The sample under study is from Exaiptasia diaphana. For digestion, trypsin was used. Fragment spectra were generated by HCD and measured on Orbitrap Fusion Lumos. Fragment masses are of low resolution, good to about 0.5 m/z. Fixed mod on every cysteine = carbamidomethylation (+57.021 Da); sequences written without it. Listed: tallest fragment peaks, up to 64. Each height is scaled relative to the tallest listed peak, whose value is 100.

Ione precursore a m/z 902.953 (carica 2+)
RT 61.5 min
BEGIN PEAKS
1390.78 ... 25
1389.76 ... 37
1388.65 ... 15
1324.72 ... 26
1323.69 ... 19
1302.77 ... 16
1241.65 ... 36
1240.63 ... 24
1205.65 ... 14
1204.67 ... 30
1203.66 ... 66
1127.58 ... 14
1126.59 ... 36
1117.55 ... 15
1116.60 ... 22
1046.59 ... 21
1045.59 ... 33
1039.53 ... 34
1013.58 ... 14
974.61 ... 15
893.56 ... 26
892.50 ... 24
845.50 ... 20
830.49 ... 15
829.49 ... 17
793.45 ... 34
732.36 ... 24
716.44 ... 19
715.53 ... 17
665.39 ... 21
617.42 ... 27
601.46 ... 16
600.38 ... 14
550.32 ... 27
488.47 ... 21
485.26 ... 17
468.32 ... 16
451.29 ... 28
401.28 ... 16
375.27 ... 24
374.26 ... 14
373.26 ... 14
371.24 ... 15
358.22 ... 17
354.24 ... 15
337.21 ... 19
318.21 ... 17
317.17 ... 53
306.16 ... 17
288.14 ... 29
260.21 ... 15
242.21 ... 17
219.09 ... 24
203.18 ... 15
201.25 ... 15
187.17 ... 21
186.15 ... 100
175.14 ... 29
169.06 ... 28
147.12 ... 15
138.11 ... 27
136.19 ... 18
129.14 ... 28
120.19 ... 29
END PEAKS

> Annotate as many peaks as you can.
147.12: y1
260.21: y2
375.27: y3
488.47: y4
617.42: y5
732.36: y6
845.50: y7
974.61: y8
1045.59: y9
1116.60: y10
1203.66: y11
1302.77: y12
1389.76: y13
186.15: b2
317.17: b3
129.14: y1-18
242.21: y2-18
358.22: y3-17
600.38: y5-17
169.06: b2-17
485.26: b5-18
1046.59: y9 iso1
1117.55: y10 iso1
1204.67: y11 iso1
1390.78: y13 iso1

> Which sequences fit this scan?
{"GQMVSVSAAELDELDLK": "very strong, 99%"}

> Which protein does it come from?
Uncharacterized protein (A0A913YR76), residues 228 to 244; the same sequence is also encoded elsewhere (other genes: 24).

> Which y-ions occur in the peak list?
y1, y2, y3, y4, y5, y6, y7, y8, y9, y10, y11, y12 and y13.